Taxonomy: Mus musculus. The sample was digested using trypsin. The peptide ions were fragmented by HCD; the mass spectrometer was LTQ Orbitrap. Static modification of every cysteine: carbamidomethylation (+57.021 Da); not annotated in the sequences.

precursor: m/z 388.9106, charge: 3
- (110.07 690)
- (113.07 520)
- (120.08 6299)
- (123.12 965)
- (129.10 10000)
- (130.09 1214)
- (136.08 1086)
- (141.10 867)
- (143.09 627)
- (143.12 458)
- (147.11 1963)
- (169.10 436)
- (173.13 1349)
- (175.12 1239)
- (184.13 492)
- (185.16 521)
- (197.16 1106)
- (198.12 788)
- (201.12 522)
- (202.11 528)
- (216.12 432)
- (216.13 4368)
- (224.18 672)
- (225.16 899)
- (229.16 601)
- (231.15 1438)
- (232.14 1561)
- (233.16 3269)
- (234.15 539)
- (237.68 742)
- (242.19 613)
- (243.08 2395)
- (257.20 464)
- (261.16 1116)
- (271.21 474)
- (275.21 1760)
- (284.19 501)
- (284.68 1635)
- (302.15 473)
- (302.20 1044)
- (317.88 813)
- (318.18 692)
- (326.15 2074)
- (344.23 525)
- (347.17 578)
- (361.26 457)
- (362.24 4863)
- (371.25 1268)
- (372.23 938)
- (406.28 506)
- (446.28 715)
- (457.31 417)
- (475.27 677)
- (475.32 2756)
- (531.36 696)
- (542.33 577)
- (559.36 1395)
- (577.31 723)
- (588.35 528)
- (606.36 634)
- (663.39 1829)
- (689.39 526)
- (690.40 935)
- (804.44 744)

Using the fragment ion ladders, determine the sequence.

The precursor ion (m/z 388.9106, charge 3+) has a neutral mass of 1163.710 Da.

y ladder from the C-terminus, baseline water + proton = 19.018:
y1 147.11: +128.09 = K
y2 275.21: +128.10 = K
y3 362.24: +87.03 = S
y4 475.32: +113.08 = L/I
y5 606.36: +131.04 = M
y6 663.39: +57.03 = G
Gap from the last y ion to MH+: 501.33 = unidentified residues

Stepping through the b ions from the N-terminus, beginning from a proton (1.007):
b2 242.19: +241.18 = possibly K + L/I (order not shown)
b? 559.36: +317.17 = unidentified residues
b? 690.40: +131.04 = M

Between the cleavages of b 242.19 and y 663.39, by the precursor mass: 260.14 = possibly F + L/I (order not shown)

These singly charged ions give only part of the sequence: [gap 241.18][gap 260.14]GMLSKK. L = Leu or Ile.

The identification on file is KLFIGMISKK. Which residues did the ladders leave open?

241.18 Da is KL, whose residues add up to 241.179.
260.14 Da is FI, whose residues add up to 260.152.
Whole peptide: calculated 1163.710 Da, measured 1163.710.

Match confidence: 99%
Matched peaks: 147.11 -> y1, 275.21 -> y2, 362.24 -> y3, 475.32 -> y4, 606.36 -> y5, 663.39 -> y6, 242.19 -> b2, 559.36 -> b5, 690.40 -> b6, 129.10 -> y1-18, 130.09 -> y1-17, 257.20 -> y2-18, 344.23 -> y3-18, 457.31 -> y4-18, 229.16 -> y4-18^2, 224.18 -> b2-18, 225.16 -> b2-17, 371.25 -> b3-18, 372.23 -> b3-17, 542.33 -> b5-17, 361.26 -> a3, 531.36 -> a5, 302.15 -> internal IGM, 318.18 -> internal FIG, 120.08 -> imm(F)
Likely interfering peptide: FIVNTLKDGR, 3+, precursor 388.22. Ions: 175.12 -> y1, 232.14 -> y2, 261.16 -> b2, 347.17 -> y3, 475.27 -> y4, 588.35 -> y5, 689.39 -> y6